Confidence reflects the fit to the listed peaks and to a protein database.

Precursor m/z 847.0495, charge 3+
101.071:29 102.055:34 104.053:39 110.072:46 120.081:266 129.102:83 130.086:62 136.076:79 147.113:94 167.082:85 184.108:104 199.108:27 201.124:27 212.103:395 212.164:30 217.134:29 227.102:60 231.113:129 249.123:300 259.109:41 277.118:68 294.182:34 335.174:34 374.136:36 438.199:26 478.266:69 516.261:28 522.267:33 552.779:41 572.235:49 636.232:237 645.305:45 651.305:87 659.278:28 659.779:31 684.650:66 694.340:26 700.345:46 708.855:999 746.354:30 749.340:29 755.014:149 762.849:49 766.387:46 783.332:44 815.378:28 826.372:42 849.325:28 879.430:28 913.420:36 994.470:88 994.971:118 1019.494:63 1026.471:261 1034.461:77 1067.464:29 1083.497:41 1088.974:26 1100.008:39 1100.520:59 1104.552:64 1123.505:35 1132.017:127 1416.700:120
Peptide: EFPNPEM(+15.99)FDPRHFLDEGGNFK (confidence 99%)
Modifications: oxidation on M7
Molecular formula: C115H159N29O35S
Intensity explained: 65%
Bond coverage: 9 of 20
Stretches of unproven order: E1-F2, N4-E6, M7-D9, P10-F13, L14-D15, G17-N19
Peak annotations: [(102.055, "a1"), (104.053, "M immonium"), (110.072, "H immonium"), (120.081, "F immonium"), (129.102, "y1-H2O"), (130.086, "y1-NH3"), (147.113, "y1"), (184.108, "internal PN-CO"), (199.108, "internal PE-CO"), (212.103, "internal PN"), (227.102, "internal PE"), (249.123, "a2"), (259.109, "b2-H2O"), (277.118, "b2"), (294.182, "y2"), (374.136, "internal PEM(+15.99)"), (438.199, "internal PNPE"), (522.267, "y5"), (636.232, "internal PEM(+15.99)FD"), (651.305, "y6"), (700.345, "y12-NH3^2"), (708.855, "y12^2"), (755.014, "y19^3"), (879.430, "y8"), (913.420, "y15^2"), (1083.497, "y18^2"), (1132.017, "y19^2"), (1416.700, "y12")]

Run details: The sample was obtained from Homo sapiens. The sample: method: Q Exactive, LC-MS/MS. The peptides result from digestion with trypsin. The experiment used HCD for fragmentation.